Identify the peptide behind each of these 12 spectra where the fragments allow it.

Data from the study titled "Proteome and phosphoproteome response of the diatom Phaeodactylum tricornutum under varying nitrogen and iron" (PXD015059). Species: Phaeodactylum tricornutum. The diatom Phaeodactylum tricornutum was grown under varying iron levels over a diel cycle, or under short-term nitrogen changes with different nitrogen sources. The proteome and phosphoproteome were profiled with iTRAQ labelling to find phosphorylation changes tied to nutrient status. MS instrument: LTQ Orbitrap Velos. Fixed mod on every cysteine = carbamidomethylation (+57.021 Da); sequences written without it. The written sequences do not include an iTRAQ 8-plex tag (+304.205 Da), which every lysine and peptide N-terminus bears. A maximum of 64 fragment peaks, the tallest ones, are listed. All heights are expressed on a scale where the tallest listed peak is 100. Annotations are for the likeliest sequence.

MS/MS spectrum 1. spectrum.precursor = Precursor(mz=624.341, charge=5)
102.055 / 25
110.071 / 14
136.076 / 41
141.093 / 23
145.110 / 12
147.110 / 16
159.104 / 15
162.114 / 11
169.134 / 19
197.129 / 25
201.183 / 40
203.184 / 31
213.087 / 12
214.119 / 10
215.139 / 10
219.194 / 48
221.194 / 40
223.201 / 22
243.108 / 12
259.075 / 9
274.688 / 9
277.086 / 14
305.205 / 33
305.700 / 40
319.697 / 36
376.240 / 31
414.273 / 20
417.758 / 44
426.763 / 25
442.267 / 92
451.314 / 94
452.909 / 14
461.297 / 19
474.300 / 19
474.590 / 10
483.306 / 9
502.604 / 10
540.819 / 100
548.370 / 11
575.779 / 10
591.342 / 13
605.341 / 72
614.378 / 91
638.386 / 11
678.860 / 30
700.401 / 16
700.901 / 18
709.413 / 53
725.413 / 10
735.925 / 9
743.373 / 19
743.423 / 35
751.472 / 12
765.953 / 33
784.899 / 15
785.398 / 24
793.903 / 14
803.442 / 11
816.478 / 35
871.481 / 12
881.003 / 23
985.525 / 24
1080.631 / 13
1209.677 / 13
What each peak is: 451.314 = y1; 614.378 = y2; 743.423 = y3; 871.481 = y4; 985.525 = y5; 709.413 = y6 2+; 765.953 = y7 2+; 816.478 = y8 2+; 881.003 = y9 2+; 442.267 = b1; 638.386 = b3; 319.697 = b3 2+; 751.472 = b4; 376.240 = b4 2+; 426.763 = b5 2+; 483.306 = b6 2+; 1080.631 = b7; 540.819 = b7 2+; 1209.677 = b8; 605.341 = b8 2+; 678.860 = b9 2+; 743.373 = b10 2+; 793.903 = b11 2+; 725.413 = y3-H2O; 700.401 = y6-H2O 2+; 700.901 = y6-NH3 2+; 417.758 = b5-H2O 2+; 474.300 = b6-H2O 2+; 784.899 = b11-H2O 2+; 414.273 = a1; 169.134 = int(PV-CO); 197.129 = int(PV); 215.139 = int(LT); 243.108 = int(NQ); 259.075 = int(EM[+15.9949]-H2O); 277.086 = int(EM[+15.9949]); 102.055 = E immonium; 110.071 = H immonium; 136.076 = Y immonium; 305.205 = whole tag; 785.398 = b11-H2O 2+ 13C
Possible sequences:
1. HPVLTLDEM[+15.9949]ETLKNQEYK selected as M+1 (prob. 99%)
Modified residues: oxidation on M9
Chemical formula: C117[13C]21H226N33[15N]3O42S
Precursor neutral mass: 3116.669 Da (M+1 peak)

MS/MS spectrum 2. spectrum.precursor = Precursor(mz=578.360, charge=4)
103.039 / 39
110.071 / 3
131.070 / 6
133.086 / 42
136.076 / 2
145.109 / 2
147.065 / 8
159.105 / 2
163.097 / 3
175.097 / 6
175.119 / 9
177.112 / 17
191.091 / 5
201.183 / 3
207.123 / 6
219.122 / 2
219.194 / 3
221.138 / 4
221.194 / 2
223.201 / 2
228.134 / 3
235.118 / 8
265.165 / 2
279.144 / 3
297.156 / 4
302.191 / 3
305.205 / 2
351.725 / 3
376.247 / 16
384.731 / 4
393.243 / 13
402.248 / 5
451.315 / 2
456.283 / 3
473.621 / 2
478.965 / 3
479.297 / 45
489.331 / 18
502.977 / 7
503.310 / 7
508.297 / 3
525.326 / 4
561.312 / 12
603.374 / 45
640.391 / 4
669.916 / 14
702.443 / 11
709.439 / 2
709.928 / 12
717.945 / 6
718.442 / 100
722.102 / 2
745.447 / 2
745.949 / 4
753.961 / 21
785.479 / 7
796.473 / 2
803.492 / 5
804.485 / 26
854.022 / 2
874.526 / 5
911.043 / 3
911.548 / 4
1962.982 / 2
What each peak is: 175.119 = y1; 525.326 = y4; 669.916 = y10 2+; 718.442 = y11 2+; 479.297 = y11 3+; 753.961 = y12 2+; 502.977 = y12 3+; 804.485 = y13 2+; 854.022 = y14 2+; 911.043 = y15 2+; 376.247 = b1; 489.331 = b2; 603.374 = b3; 702.443 = b4; 803.492 = b5; 874.526 = b6; 508.297 = y4-NH3; 709.928 = y11-NH3 2+; 745.447 = y12-NH3 2+; 785.479 = b5-H2O; 228.134 = int(IN); 503.310 = y12 3+ 13C; 745.949 = y12-NH3 2+ 13C; 911.548 = y15 2+ 13C
Possible sequences:
1. AINVTAPGGGPIKPPRR selected as M+1 (prob. 99%)
Modified residues: only the fixed ones
Chemical formula: C89[13C]14H177N31[15N]2O26
Precursor neutral mass: 2309.411 Da (M+1 peak)

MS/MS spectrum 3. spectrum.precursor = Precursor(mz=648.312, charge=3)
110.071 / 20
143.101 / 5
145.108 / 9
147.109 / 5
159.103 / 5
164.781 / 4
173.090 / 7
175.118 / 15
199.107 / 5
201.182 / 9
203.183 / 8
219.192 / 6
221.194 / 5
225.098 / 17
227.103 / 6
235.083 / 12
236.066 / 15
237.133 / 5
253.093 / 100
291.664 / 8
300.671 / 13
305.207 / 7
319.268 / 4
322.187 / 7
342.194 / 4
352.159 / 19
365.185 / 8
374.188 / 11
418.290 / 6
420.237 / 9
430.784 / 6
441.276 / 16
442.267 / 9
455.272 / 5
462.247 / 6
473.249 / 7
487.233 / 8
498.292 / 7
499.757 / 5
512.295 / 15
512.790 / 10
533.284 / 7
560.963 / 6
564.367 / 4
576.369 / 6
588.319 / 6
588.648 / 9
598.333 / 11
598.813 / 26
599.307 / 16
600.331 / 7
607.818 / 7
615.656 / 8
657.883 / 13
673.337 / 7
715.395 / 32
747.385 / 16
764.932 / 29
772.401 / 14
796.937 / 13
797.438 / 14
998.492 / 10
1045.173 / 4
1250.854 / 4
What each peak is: nothing assigned
Possible sequences: unknown
Precursor neutral mass: 1941.914 Da

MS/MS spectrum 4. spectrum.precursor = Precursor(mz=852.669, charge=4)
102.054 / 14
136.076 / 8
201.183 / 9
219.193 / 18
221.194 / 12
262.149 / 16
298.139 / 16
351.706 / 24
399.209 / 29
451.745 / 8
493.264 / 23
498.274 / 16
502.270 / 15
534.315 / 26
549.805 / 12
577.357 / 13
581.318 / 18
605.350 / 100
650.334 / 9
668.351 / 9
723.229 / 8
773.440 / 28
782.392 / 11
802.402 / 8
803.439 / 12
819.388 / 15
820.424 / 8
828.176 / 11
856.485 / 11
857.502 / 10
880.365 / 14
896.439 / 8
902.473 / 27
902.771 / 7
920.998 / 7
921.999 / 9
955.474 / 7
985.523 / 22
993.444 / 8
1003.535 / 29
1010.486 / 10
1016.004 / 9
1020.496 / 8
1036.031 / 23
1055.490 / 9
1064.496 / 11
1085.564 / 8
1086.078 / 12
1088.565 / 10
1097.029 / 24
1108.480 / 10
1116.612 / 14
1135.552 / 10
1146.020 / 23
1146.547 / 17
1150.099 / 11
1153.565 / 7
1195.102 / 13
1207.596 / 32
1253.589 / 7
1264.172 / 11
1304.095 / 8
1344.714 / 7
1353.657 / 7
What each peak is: nothing assigned
Possible sequences: none found
Precursor neutral mass: 3406.647 Da

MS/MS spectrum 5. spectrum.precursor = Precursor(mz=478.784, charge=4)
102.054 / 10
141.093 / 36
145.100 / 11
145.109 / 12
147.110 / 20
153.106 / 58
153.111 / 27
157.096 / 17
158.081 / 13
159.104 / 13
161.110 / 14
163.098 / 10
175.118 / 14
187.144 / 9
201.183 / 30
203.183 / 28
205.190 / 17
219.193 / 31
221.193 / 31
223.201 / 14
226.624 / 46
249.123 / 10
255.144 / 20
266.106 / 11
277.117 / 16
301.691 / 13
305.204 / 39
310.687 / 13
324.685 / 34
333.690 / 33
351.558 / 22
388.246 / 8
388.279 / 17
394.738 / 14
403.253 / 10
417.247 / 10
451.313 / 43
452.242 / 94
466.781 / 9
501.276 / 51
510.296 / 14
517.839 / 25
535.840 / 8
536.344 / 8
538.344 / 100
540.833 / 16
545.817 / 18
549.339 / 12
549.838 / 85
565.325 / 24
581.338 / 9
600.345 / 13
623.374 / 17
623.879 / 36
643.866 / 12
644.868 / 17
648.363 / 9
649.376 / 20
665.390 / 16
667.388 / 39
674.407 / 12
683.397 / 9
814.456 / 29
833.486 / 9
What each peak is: 451.313 = y1; 538.344 = y2; 667.388 = y3; 814.456 = y4; 623.879 = y5 2+; 674.407 = y6 2+; 549.838 = b4 2+; 623.374 = b5 2+; 649.376 = y3-H2O; 665.390 = y6-H2O 2+; 540.833 = b4-H2O 2+; 102.054 = E immonium
Possible sequences:
1. FLTKM[+15.9949]ESK (prob. 99%)
Modified residues: oxidation on M5
Chemical formula: C65[13C]21H146N19[15N]3O23S
Precursor neutral mass: 1911.107 Da

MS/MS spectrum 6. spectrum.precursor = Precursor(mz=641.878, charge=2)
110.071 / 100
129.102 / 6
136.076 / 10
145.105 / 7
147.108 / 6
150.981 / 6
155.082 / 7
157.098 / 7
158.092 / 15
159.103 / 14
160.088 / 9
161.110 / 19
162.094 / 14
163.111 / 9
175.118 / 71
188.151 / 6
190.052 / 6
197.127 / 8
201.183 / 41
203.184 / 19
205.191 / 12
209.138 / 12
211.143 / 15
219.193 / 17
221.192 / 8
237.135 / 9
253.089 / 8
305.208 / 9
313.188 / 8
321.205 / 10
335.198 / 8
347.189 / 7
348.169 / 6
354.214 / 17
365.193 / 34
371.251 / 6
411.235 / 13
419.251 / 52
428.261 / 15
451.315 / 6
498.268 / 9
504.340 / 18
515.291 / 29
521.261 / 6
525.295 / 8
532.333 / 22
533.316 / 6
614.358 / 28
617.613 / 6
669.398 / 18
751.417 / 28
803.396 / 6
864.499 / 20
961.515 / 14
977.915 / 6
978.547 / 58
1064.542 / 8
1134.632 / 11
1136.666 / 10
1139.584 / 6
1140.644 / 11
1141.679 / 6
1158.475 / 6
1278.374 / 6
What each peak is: 175.118 = y1; 428.261 = y4; 515.291 = y5; 614.358 = y6; 751.417 = y7; 864.499 = y8; 419.251 = b1; 532.333 = b2; 669.398 = b3; 158.092 = y1-NH3; 354.214 = y3-NH3; 411.235 = y4-NH3; 498.268 = y5-NH3; 504.340 = a2; 155.082 = int(GP); 197.127 = int(PV); 209.138 = int(HV-CO); 237.135 = int(HV); 110.071 = H immonium; 305.208 = whole tag
Possible sequences:
1. NLHVSGPVR (prob. 99%)
Modified residues: only the fixed ones
Chemical formula: C49[13C]7H95N18[15N]O15
Precursor neutral mass: 1281.741 Da

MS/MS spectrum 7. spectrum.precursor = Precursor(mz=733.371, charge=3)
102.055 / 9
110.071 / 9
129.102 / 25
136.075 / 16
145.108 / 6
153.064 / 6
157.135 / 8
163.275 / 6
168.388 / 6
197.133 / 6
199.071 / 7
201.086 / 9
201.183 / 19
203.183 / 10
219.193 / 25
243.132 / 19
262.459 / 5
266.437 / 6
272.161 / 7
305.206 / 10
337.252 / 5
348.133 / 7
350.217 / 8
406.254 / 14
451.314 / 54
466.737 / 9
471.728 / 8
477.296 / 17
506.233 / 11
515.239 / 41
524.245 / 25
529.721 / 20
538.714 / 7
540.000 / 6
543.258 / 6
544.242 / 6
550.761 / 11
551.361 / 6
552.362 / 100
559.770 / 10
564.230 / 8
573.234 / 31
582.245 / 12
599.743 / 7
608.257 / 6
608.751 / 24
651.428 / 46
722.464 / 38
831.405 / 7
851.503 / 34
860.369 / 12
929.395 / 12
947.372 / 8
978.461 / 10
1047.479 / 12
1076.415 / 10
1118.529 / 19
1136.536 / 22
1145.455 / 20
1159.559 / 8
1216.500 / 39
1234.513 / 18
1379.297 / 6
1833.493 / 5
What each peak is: nothing assigned
Possible sequences: not identified
Precursor neutral mass: 2197.091 Da

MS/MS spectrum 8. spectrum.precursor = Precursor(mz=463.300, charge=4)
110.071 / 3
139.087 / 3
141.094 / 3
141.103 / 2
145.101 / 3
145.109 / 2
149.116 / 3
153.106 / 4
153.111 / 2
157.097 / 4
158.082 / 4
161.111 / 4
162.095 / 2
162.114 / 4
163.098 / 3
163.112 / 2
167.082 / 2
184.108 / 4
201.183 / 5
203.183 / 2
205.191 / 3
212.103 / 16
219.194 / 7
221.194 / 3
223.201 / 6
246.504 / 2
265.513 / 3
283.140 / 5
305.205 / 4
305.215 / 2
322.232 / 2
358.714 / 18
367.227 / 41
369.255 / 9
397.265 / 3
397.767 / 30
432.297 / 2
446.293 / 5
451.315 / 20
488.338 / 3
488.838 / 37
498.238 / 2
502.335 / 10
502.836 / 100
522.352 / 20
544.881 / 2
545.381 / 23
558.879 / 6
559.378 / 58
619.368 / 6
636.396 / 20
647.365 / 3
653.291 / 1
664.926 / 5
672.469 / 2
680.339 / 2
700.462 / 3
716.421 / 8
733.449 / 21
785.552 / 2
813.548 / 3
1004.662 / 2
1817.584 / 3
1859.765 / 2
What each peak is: 451.315 = y1; 522.352 = y2; 636.396 = y3; 733.449 = y4; 367.227 = y4 2+; 369.255 = b1 2+; 397.767 = b2 2+; 446.293 = b3 2+; 1004.662 = b4; 502.836 = b4 2+; 559.378 = b5 2+; 664.926 = b7 2+; 619.368 = y3-NH3; 716.421 = y4-NH3; 358.714 = y4-NH3 2+; 184.108 = int(PN-CO); 212.103 = int(PN); 283.140 = int(PNA); 305.215 = whole tag
Possible sequences:
1. KGPLIPNAK (prob. 99%)
Modified residues: only the fixed ones
Chemical formula: C64[13C]21H148N21[15N]3O20
Precursor neutral mass: 1849.171 Da

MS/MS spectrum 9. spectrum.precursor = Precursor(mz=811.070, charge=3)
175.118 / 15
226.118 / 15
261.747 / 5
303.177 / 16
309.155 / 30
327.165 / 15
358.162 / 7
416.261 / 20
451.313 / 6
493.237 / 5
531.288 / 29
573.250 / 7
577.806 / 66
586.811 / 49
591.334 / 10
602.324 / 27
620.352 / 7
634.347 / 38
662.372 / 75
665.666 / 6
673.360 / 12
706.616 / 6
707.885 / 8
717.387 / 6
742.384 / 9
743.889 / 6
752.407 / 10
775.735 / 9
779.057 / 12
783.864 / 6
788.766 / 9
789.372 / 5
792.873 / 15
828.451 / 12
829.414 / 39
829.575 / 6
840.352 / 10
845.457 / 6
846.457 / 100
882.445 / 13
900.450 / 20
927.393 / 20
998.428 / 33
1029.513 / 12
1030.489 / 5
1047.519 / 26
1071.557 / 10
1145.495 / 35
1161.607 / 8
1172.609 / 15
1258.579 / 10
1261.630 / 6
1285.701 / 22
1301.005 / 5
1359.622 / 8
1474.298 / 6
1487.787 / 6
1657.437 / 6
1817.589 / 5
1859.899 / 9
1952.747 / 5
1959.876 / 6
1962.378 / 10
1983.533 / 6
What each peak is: 175.118 = y1; 303.177 = y2; 416.261 = y3; 531.288 = y4; 602.324 = y5; 673.360 = y6; 840.352 = y7; 927.393 = y8; 998.428 = y9; 1145.495 = y10; 573.250 = y10 2+; 1258.579 = y11; 1359.622 = y12; 792.873 = y14 2+; 591.334 = b3; 662.372 = b4; 846.457 = b6; 1071.557 = b8; 1172.609 = b9; 1285.701 = b10; 900.450 = y9-H3PO4; 1047.519 = y10-H3PO4; 743.889 = y14-H3PO4 2+; 783.864 = y14-H2O 2+; 828.451 = b6-H2O; 226.118 = int(PQ); 309.155 = int(PQT-H2O); 327.165 = int(PQT)
Possible sequences:
1. ASQAPSPQTLFASS[+79.9663]AADLQR selected as M+1 (prob. 98%)
Modified residues: phosphorylation on S14
Chemical formula: C94[13C]7H165N29[15N]O37P
Precursor neutral mass: 2430.188 Da (M+1 peak)

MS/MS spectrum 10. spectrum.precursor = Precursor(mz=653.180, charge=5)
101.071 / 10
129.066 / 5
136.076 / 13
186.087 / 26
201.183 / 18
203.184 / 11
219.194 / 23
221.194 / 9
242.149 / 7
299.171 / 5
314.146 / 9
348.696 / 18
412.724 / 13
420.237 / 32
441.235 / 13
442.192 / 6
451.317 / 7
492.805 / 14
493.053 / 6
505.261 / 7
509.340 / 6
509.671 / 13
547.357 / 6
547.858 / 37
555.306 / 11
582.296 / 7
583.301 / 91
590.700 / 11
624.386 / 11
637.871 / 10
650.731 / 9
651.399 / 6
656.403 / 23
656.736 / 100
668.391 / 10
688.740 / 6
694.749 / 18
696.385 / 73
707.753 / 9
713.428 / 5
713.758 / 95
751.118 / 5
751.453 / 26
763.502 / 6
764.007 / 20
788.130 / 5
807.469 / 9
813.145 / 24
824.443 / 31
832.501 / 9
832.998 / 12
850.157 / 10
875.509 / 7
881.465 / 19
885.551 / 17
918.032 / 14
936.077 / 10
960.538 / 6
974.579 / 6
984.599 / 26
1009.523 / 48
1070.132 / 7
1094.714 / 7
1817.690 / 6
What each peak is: 451.317 = y1; 1094.714 = y4; 547.858 = y4 2+; 764.007 = y5 2+; 509.671 = y5 3+; 885.551 = y8 2+; 590.700 = y8 3+; 936.077 = y9 2+; 624.386 = y9 3+; 984.599 = y10 2+; 656.736 = y10 3+; 694.749 = y11 3+; 1070.132 = y12 2+; 713.758 = y12 3+; 751.453 = y13 3+; 813.145 = y15 3+; 420.237 = b1; 583.301 = b2; 696.385 = b3; 824.443 = b4; 881.465 = b5; 1009.523 = b6; 555.306 = a2; 668.391 = a3; 129.066 = int(GA); 186.087 = int(QG); 242.149 = int(LQ); 299.171 = int(LQG); 314.146 = int(QGQ); 442.192 = int(PTGAD); 547.357 = int(NK); 101.071 = Q immonium; 136.076 = Y immonium
Possible sequences:
1. DYLQGQIGNPTGADKPNKK selected as M+1 (prob. 98%)
Modified residues: only the fixed ones
Chemical formula: C116[13C]28H238N38[15N]4O42
Precursor neutral mass: 3260.864 Da (M+1 peak)

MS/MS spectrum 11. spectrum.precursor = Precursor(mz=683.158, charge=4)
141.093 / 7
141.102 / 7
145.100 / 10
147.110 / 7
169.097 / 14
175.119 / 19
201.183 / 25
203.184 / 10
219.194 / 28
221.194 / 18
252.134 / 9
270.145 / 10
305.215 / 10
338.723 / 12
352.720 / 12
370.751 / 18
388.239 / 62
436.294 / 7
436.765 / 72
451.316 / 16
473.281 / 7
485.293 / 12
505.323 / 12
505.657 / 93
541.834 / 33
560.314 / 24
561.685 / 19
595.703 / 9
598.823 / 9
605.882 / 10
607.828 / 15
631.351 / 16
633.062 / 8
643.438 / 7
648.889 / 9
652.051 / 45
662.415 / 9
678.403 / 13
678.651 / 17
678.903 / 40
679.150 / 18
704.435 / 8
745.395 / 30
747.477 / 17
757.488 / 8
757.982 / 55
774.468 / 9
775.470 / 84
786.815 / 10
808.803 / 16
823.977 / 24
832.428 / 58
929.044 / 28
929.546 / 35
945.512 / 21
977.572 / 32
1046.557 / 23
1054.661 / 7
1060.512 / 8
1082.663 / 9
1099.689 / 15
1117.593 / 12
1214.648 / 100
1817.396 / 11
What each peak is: 175.119 = y1; 473.281 = y4; 560.314 = y5; 631.351 = y6; 745.395 = y7; 832.428 = y8; 945.512 = y9; 1046.557 = y10; 1117.593 = y11; 1214.648 = y12; 607.828 = y12 2+; 823.977 = y13 2+; 929.044 = y15 2+; 977.572 = y16 2+; 652.051 = y16 3+; 704.435 = b4; 352.720 = b4 2+; 775.470 = b5; 388.239 = b5 2+; 436.765 = b6 2+; 485.293 = b7 2+; 1082.663 = b8; 541.834 = b8 2+; 757.982 = b9 2+; 505.657 = b9 3+; 561.685 = b11 3+; 633.062 = b13 3+; 598.823 = y12-H2O 2+; 747.477 = a5; 1054.661 = a8; 678.403 = precursor-H2O 4+; 678.651 = precursor-NH3 4+; 141.102 = int(AP-CO); 169.097 = int(AP); 252.134 = int(PAT-H2O); 270.145 = int(PAT); 643.438 = int(PLK); 305.215 = whole tag; 678.903 = precursor-NH3 4+ 13C; 679.150 = precursor-NH3 4+ 13C2; 929.546 = y15 2+ 13C
Possible sequences:
1. RGSVAPPLKPATLSNASNLAR selected as M+1 (prob. 99%)
Modified residues: only the fixed ones
Chemical formula: C105[13C]14H206N36[15N]2O34
Precursor neutral mass: 2728.603 Da (M+1 peak)

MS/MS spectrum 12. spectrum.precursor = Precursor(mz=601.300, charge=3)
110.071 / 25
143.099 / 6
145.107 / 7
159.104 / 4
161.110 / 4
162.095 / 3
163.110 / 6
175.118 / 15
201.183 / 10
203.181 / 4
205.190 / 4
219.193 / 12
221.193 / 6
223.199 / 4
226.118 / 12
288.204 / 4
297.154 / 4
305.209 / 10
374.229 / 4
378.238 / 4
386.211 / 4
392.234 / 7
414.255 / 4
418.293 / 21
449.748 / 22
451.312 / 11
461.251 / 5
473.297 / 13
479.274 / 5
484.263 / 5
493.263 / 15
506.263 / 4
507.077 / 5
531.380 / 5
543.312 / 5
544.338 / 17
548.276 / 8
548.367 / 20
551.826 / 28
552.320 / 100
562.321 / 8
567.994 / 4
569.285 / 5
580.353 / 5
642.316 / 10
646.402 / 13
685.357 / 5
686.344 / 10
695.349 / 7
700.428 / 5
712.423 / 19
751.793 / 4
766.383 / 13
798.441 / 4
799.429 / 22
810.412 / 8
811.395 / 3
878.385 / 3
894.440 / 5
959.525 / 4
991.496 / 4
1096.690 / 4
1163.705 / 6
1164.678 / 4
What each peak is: 175.118 = y1; 461.251 = y5; 548.276 = y6; 695.349 = y7; 766.383 = y8; 894.440 = y9; 991.496 = y10; 642.316 = b3; 810.412 = b5; 386.211 = y4-H2O; 473.297 = b2-H3PO4; 544.338 = b3-H3PO4; 712.423 = b5-H3PO4; 297.154 = int(APQ); 305.209 = whole tag
Possible sequences:
1. S[+79.9663]VAPAPQAFSGTGAR selected as M+1 (prob. 99%)
Modified residues: phosphorylation on S1
Chemical formula: C68[13C]7H122N22[15N]O26P
Precursor neutral mass: 1800.878 Da (M+1 peak)